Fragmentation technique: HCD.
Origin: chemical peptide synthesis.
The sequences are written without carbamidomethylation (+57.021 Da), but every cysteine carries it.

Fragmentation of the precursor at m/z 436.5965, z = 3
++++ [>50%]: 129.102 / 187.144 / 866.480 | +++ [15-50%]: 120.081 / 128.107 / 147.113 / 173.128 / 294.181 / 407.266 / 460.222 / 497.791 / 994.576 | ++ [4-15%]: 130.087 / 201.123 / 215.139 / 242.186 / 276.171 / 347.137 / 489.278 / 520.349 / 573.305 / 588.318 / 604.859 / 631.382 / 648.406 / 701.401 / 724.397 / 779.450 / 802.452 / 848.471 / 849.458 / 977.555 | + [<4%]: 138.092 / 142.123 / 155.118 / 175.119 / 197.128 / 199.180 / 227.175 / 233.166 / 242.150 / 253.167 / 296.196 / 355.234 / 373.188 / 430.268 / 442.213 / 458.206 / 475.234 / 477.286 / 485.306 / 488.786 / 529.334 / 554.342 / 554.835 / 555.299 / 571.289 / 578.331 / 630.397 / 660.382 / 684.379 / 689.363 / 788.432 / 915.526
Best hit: VTIKSMQLLFK 99%
Molecular formula: C61H106N14O15S; Calculated monoisotopic mass: 1306.7683 Da; Mass error: -0.5 ppm; Bond coverage: 10 of 10
Peaks accounted for: {"129.102": "y1-H2O", "187.144": "int. TI-CO", "866.480": "y7", "294.181": "y2", "497.791": "y8^2+", "994.576": "y8", "173.128": "a2", "147.113": "y1", "120.081": "immonium F", "407.266": "y3", "460.222": "int. SMQL", "201.123": "b2", "520.349": "y4", "489.278": "y8-NH3^2+", "130.087": "y1-NH3", "347.137": "int. SMQ", "779.450": "y6", "604.859": "y10^2+", "848.471": "y7-H2O", "849.458": "y7-NH3", "631.382": "y5-NH3", "276.171": "y2-H2O", "242.186": "int. IK", "648.406": "y5", "215.139": "int. TI", "977.555": "y8-NH3", "227.175": "int. LL", "197.128": "int. TI-H2O", "373.188": "int. MQL", "430.268": "int. TIKS", "475.234": "int. KSMQ", "242.150": "int. QL", "488.786": "y8-H2O^2+", "529.334": "b5", "355.234": "int. QLL", "788.432": "b7", "296.196": "b3-H2O", "199.180": "int. LL-CO"}